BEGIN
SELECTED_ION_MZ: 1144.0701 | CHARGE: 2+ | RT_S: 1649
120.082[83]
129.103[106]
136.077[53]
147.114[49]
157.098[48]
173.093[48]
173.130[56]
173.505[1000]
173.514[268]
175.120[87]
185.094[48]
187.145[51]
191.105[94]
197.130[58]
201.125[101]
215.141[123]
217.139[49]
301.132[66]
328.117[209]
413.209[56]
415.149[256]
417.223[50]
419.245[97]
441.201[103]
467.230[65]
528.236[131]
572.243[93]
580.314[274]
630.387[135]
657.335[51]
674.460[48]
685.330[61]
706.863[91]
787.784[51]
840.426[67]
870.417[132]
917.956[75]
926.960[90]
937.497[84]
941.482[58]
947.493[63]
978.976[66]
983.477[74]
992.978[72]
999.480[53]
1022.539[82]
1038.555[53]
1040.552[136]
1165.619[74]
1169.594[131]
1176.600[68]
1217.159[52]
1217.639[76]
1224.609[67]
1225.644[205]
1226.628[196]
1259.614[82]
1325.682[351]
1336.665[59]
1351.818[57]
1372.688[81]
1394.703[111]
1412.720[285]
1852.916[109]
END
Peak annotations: [(191.105, "y2"), (201.125, "b2"), (580.314, "b5"), (840.426, "b7"), (941.482, "b8"), (1040.552, "b9"), (1169.594, "b10"), (1325.682, "b12"), (1412.720, "b13"), (706.863, "b13^2+"), (870.417, "b16^2+"), (1852.916, "b17"), (926.960, "b17^2+"), (173.093, "y2-H2O"), (417.223, "y4-H2O"), (1022.539, "b9-H2O"), (1394.703, "b13-H2O"), (917.956, "b17-H2O^2+"), (983.477, "b18-H2O^2+"), (173.130, "a2"), (328.117, "PDD internal"), (415.149, "SPDD internal"), (441.201, "PDDL internal"), (467.230, "SLHE internal"), (572.243, "PDDLM internal"), (685.330, "PDDLML internal"), (136.077, "immonium Y")]
Sequences that fit:
1. LSLHEPYTVEGVSPDDLMLTA (confidence 0.99)
Mods: none; Formula: C101H159N23O35S; Calculated mass: 2286.1090 Da; Precursor mass error: +7.3 ppm; Matched intensity: 45%; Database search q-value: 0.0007; Order not shown by the fragments: L1-S2, L3-E5, P6-Y7, G11-V12, P14-D16, M18-L19, T20-A21

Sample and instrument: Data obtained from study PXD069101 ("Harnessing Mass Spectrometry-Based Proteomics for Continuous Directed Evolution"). The sample derives from Saccharomyces cerevisiae. Sample details: method: nano C18 LC, Orbitrap Fusion DDA, label-free. For digestion, trypsin was used. Peptide fragmentation: HCD.